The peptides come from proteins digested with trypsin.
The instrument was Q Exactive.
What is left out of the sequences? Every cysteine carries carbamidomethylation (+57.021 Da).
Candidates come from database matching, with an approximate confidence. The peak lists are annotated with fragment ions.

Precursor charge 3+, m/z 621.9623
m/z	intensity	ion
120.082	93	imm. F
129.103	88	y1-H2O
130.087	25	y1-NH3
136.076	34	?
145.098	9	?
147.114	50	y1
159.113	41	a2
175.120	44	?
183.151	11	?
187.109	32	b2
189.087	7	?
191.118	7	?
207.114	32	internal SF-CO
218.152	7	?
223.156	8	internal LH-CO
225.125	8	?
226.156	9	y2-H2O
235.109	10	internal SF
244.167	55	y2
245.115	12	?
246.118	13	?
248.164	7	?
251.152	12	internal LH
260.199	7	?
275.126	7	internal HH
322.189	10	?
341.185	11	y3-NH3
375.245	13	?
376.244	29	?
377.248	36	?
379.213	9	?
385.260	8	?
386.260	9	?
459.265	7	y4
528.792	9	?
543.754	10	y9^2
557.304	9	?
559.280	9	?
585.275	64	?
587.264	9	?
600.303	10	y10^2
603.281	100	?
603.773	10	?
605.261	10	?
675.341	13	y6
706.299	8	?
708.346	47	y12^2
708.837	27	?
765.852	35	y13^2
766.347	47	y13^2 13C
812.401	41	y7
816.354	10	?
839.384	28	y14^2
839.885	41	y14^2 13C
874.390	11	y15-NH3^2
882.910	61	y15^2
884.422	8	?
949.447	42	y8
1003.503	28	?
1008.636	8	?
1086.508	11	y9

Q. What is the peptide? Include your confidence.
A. VSFDSELHHHSETNPK, probability 99%

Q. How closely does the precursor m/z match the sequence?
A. The calculated value is m/z 621.9589, and the resulting error is +5.5 ppm.

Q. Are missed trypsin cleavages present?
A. No.

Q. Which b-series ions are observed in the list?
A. b2.